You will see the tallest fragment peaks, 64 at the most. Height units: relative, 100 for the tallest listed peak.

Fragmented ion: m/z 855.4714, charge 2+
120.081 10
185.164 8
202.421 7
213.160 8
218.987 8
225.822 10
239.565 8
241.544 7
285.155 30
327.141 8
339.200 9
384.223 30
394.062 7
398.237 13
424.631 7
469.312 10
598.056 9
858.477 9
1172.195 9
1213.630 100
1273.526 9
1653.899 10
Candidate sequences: {"IVNGIPGNSPWTVSLR": "90%"}
Elemental formula: C77H124N22O22
Bond coverage: 4 of 15
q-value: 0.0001
Organism: Sparus aurata
Precursor neutral mass: 1708.928 Da
Fragment annotation: 185.16 a2; 213.16 b2; 285.16 internal NGI; 384.22 b4; 858.48 y7; 1213.63 y11

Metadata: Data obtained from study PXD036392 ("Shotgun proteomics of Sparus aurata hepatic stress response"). The sample was prepared from Sparus aurata. Protease: trypsin. What were the spectra measured on? Q Exactive.